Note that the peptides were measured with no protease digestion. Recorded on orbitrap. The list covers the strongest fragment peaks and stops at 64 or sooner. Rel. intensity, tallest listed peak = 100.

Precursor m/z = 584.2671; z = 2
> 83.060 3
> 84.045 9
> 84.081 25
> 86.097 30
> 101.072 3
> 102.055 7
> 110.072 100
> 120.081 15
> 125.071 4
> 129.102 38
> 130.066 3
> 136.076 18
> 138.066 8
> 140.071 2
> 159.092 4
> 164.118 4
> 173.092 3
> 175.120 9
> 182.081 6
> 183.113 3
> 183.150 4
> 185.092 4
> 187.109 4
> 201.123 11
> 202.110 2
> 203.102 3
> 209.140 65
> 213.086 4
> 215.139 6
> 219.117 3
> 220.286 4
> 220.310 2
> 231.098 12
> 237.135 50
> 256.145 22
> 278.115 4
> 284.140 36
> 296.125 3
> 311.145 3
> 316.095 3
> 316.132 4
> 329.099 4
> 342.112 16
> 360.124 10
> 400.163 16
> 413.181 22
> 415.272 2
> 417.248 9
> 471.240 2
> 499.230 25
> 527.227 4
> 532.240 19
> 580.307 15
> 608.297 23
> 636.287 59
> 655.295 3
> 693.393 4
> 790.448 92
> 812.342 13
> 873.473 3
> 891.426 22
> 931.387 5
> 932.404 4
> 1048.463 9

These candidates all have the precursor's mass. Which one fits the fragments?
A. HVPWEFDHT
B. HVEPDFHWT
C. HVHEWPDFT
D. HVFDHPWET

D - HVFDHPWET. Matches among the b and y ions: 3 for A, 3 for B, 3 for C and 6 for D.

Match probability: 95%
Identified fragments: 84.05 immonium E-H2O; 102.06 y1-H2O; 110.07 immonium H; 120.08 immonium F; 159.09 immonium W; 209.14 a2; 231.10 y2-H2O; 237.14 b2; 256.15 PW-CO internal; 284.14 PW internal; 316.13 WE internal; 400.16 FDH internal; 413.18 PWE internal; 499.23 b4; 532.24 y4; 608.30 a5; 636.29 b5; 931.39 y7; 1048.46 b8